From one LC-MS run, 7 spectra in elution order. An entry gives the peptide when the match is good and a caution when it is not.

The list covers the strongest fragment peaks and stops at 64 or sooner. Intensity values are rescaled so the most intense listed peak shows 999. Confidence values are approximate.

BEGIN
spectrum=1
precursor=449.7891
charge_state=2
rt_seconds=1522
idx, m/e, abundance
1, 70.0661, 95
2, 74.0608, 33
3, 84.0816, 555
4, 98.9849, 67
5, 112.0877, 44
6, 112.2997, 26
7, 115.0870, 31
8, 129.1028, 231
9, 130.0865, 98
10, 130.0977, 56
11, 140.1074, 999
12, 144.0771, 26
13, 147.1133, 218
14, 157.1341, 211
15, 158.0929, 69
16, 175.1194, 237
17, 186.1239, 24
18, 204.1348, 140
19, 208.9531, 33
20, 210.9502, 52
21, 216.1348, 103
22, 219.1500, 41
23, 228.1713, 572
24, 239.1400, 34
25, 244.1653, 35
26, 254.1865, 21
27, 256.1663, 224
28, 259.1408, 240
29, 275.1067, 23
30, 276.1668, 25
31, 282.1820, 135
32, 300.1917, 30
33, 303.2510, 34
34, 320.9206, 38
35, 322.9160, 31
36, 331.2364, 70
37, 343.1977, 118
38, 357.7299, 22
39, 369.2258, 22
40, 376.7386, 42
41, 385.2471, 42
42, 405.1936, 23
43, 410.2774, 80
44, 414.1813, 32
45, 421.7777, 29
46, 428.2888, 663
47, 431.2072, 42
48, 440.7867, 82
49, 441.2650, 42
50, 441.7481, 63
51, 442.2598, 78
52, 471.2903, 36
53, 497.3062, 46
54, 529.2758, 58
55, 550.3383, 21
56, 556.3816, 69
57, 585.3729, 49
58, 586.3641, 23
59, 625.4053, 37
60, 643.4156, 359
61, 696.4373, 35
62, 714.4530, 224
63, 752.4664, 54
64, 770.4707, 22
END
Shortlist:
1. K(prop)ASKPK(prop)K (confidence 85%)
2. (prop)-KASKPK(prop)K (confidence 5%)
Too few site-determining ions to place the modification firmly.
Modified residues: propionylation on K1 and propionylation on K6
Calculated monoisotopic mass: 897.5648 Da
Peak annotations (first sequence):
mz,ion
70.07,imm P
84.08,imm K-NH3
129.10,y1-H2O
130.09,y1-NH3
147.11,y1
157.13,a1
216.13,internal SK
228.17,a2
239.14,b2-NH3
254.19,internal PK(prop)-CO
256.17,b2
276.17,b5-NH3++
282.18,internal PK(prop)
331.24,y2
343.20,b3
357.73,y6++
376.74,b6++
410.28,y3-H2O
428.29,y3
440.79,prec-H2O++
471.29,b4
497.31,internal SKPK(prop)
550.34,b5-H2O
556.38,y4
625.41,y5-H2O
643.42,y5
696.44,y6-H2O
714.45,y6
752.47,b6

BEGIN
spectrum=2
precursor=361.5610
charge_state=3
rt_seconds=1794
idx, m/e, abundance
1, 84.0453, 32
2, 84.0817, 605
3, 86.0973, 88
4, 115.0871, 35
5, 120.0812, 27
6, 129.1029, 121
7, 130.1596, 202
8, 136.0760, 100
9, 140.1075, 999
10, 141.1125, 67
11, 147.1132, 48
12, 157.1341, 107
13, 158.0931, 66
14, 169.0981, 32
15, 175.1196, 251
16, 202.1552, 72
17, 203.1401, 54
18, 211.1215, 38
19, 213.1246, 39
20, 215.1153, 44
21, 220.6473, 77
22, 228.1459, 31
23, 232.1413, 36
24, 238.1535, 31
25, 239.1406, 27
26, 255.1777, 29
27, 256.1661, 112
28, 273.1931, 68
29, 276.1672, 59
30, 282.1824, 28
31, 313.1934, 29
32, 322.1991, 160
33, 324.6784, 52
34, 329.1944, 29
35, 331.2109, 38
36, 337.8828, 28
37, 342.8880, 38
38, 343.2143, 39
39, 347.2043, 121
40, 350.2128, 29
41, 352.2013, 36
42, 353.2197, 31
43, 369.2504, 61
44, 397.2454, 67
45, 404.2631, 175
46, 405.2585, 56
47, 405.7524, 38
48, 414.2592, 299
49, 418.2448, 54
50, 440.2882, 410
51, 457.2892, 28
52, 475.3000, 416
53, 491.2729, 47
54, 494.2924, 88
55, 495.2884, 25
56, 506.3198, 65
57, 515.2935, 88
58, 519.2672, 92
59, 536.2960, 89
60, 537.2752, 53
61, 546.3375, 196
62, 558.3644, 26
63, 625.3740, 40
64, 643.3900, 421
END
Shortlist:
1. K(prop)AK(prop)KPAATR (confidence 60%)
2. (prop)-KAK(prop)KPAATR (confidence 10%)
Too few site-determining ions to place the modification firmly.
Peak annotations (first sequence):
mz,ion
84.08,imm K-NH3
157.13,a1
158.09,y1-NH3
175.12,y1
220.65,b3++
238.15,b2-H2O
239.14,b2-NH3
256.17,b2
276.17,y2
313.19,y6-H2O++
322.20,y6++
329.19,y3-H2O
347.20,y3
404.26,b7++
405.26,y7-H2O++
414.26,y7++
418.24,y4
440.29,b3
515.29,y5
625.37,y6-H2O
643.39,y6

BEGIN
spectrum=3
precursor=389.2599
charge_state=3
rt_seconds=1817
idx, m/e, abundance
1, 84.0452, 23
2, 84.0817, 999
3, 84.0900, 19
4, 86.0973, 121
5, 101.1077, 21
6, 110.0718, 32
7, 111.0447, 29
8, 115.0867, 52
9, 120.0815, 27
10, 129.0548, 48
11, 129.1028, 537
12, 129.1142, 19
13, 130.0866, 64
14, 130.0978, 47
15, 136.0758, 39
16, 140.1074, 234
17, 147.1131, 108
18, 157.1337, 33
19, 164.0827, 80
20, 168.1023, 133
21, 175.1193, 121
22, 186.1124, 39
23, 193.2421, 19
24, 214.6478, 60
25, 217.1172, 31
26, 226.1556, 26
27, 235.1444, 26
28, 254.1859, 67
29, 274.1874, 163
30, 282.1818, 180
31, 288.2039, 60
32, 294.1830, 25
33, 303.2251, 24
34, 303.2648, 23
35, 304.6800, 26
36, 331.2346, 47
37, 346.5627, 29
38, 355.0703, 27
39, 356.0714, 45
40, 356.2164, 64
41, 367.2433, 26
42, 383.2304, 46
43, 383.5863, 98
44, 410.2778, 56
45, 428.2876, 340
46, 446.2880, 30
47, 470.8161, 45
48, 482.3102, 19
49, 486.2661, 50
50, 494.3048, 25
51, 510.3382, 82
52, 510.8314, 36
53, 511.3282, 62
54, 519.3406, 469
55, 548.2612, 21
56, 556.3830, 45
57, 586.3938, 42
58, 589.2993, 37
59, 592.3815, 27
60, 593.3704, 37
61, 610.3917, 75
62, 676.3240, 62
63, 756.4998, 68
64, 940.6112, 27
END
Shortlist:
1. KPK(prop)TVKPK(prop)K (confidence 90%)
Modified residues: propionylation on K3 and propionylation on K8
Calculated monoisotopic mass: 1164.7594 Da
Peak annotations:
mz,ion
84.08,imm K-NH3
101.11,a1
129.10,y1-H2O
130.09,y1-NH3
147.11,y1
214.65,y3++
226.16,b2
331.23,y2
346.56,y8+++
383.23,internal PK(prop)T
383.59,prec-NH3+++
410.28,b3
428.29,y3
470.82,y7++
510.34,b8++
510.83,y8-NH3++
511.33,b4
519.34,y8++
556.38,y4
592.38,b5-H2O
593.37,b5-NH3
610.39,b5
756.50,y6

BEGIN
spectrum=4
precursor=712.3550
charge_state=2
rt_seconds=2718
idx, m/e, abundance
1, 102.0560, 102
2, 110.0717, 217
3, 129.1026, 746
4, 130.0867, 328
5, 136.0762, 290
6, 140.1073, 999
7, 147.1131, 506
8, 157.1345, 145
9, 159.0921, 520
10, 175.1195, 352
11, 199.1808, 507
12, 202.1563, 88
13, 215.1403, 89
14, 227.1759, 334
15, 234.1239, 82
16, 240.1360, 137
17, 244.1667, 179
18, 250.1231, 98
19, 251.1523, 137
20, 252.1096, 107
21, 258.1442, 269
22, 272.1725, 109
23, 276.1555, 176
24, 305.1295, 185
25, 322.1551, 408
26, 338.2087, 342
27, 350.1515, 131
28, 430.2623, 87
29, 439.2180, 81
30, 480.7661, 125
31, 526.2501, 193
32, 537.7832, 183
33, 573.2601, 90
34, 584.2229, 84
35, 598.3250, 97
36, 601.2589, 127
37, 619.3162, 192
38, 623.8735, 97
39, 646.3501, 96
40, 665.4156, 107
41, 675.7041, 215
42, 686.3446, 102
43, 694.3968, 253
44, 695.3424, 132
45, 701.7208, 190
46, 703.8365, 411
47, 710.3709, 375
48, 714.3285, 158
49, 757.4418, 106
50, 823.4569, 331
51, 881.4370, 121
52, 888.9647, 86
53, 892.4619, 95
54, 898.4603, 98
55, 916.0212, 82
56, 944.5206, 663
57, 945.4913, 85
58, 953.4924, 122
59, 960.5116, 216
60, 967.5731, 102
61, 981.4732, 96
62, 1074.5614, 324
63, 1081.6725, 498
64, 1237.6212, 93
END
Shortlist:
1. WYNHIK(prop)SYEK (confidence 90%)
Modified residues: propionylation on K6
Calculated monoisotopic mass: 1422.6932 Da
Peak annotations:
mz,ion
102.06,imm E
110.07,imm H
129.10,y1-H2O
130.09,y1-NH3
136.08,imm Y
147.11,y1
159.09,imm W
251.15,internal HI
252.11,internal NH
258.14,y2-H2O
276.16,y2
322.16,a2
350.15,b2
439.22,y3
480.77,y7++
526.25,y4
537.78,y8++
573.26,a4
584.22,b4-NH3
601.26,b4
619.32,y9++
686.34,a5
703.84,prec-NH3++
710.37,y5
714.33,b5
823.46,y6
881.44,b6-NH3
898.46,b6
960.51,y7
1074.56,y8
1237.62,y9

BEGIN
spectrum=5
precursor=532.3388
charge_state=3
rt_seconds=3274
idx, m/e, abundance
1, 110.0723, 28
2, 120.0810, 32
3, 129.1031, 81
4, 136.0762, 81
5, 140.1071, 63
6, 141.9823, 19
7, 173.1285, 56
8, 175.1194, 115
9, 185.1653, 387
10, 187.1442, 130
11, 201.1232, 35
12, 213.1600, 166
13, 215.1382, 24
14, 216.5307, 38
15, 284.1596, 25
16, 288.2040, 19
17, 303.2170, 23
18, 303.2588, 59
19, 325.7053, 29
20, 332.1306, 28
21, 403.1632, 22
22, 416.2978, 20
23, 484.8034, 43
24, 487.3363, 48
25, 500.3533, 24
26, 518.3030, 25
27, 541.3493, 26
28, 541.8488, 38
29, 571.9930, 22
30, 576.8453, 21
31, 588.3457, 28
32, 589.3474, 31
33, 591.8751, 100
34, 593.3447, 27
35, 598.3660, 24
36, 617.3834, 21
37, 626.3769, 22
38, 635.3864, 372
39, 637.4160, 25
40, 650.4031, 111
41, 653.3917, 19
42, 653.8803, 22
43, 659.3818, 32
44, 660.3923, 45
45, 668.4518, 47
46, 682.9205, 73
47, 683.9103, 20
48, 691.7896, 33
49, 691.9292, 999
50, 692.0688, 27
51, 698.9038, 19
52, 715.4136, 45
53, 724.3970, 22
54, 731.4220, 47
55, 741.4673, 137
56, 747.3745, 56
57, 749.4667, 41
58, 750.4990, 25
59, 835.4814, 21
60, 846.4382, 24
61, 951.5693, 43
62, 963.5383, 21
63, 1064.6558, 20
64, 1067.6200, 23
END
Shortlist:
1. LVLSTLSGRPVK(prop)IR (confidence 60%)
Peak annotations:
mz,ion
173.13,internal LS-CO
175.12,y1
185.17,a2
187.14,internal TL-CO
201.12,internal LS
213.16,b2
215.14,internal TL
288.20,y2
484.80,y8++
541.35,y9++
591.88,y10++
626.38,y11-H2O++
635.39,y11++
668.45,y5
682.92,y12-H2O++
691.93,y12++
741.47,y13++
951.57,y8-NH3
1064.66,y9-NH3

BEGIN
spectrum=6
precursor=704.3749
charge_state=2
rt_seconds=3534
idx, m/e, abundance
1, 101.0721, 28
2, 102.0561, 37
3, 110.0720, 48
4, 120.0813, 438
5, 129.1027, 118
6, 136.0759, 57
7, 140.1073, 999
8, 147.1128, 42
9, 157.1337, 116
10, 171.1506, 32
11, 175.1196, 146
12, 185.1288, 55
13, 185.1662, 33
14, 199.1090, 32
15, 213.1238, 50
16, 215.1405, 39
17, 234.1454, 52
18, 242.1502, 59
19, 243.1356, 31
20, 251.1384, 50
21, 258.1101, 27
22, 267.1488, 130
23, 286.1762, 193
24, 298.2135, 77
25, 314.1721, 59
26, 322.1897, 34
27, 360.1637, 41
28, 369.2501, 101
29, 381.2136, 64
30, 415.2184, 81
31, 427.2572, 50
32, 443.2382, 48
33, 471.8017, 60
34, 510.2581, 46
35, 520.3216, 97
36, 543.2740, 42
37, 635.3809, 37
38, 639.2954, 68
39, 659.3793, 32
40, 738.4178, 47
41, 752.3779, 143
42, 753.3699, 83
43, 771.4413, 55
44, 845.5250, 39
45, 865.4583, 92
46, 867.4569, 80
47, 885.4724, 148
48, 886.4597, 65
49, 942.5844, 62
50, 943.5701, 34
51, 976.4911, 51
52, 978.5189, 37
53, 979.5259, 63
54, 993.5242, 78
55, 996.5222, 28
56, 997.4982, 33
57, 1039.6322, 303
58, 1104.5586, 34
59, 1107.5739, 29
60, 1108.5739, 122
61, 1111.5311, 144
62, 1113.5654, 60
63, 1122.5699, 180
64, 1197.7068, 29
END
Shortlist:
1. TK(prop)EQILEEFSK (confidence 90%)
Modified residues: propionylation on K2
Calculated monoisotopic mass: 1406.7293 Da
Peak annotations:
mz,ion
101.07,imm Q
102.06,imm E
120.08,imm F
129.10,y1-H2O
147.11,y1
234.15,y2
286.18,b2
381.21,y3
415.22,b3
510.26,y4
543.27,b4
639.30,y5
752.38,y6
865.46,y7
976.49,y8-NH3
993.52,y8
1104.56,y9-H2O
1122.57,y9

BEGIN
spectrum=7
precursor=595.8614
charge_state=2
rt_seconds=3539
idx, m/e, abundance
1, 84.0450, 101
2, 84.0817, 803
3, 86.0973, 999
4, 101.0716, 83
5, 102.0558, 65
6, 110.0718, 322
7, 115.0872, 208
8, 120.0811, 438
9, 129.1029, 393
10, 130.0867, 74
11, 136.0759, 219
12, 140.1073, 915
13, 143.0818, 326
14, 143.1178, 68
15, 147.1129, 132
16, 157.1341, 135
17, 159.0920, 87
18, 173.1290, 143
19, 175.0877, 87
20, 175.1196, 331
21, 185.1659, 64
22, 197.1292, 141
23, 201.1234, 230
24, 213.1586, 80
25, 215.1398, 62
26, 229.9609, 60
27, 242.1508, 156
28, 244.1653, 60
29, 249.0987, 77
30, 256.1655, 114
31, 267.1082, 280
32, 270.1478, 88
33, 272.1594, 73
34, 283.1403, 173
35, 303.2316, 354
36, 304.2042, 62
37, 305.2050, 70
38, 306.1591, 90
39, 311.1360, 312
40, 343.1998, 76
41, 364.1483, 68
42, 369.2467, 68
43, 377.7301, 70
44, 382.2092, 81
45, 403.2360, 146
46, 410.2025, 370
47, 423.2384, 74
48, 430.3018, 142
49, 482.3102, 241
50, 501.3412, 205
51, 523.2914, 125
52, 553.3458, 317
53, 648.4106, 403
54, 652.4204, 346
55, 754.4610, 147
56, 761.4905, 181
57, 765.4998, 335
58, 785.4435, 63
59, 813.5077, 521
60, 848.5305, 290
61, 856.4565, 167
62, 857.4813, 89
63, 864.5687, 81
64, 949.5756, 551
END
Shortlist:
1. AAVTSLFAK(prop)VK (confidence 90%)
Modified residues: propionylation on K9
Calculated monoisotopic mass: 1189.7071 Da
Peak annotations:
mz,ion
84.08,imm K-NH3
86.10,imm L/I
115.09,a2
120.08,imm F
129.10,y1-H2O
130.09,y1-NH3
143.08,b2
147.11,y1
242.15,b3
272.16,internal AVT
343.20,b4
403.24,internal FAK(prop)
430.30,y3
501.34,y4
648.41,y5
761.49,y6
848.53,y7
949.58,y8

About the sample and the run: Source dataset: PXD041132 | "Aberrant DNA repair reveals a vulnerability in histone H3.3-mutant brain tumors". The sample was obtained from Homo sapiens. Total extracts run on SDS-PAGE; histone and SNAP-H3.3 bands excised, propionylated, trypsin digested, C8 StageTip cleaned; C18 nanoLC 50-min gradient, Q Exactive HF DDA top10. The sample: strain: U2OS; material: cells (histone gel bands from total extract). Protein digestion was performed with trypsin. Which instrument and fragmentation? Q Exactive HF and HCD.